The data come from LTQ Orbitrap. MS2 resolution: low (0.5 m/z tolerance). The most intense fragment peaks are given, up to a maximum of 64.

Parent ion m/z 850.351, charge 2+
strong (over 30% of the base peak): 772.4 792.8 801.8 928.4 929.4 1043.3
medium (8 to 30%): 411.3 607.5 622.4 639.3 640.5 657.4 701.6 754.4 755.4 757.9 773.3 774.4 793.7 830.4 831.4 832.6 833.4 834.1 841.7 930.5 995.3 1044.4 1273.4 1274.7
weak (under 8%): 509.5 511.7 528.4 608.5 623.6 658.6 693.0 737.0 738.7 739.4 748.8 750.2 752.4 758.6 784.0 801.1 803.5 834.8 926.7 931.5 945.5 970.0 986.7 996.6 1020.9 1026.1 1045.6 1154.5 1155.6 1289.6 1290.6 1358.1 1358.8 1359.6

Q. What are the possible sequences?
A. ANLQTEDPGS(ph)PVS(ph)PK (secure, 99%)

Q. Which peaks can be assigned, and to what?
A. 411.3 (y3) | 509.5 (y5-H3PO4) | 528.4 (b5) | 607.5 (y5) | 608.5 (y5 M+1) | 639.3 (b6-H2O) | 640.5 (b6-NH3) | 657.4 (b6) | 658.6 (b6 M+1) | 701.6 (y12^2) | 754.4 (b7-H2O) | 755.4 (b7-NH3) | 757.9 (y13^2) | 772.4 (b7) | 801.8 (precursor-H3PO4^2) | 830.4 (y8-H3PO4) | 841.7 (precursor-H2O^2) | 928.4 (y8) | 929.4 (y8 M+1) | 945.5 (y9-H3PO4) | 995.3 (b10-H3PO4) | 1043.3 (y9) | 1044.4 (y9 M+1) | 1154.5 (y10-H2O) | 1273.4 (y11) | 1289.6 (b12) | 1290.6 (b12 M+1)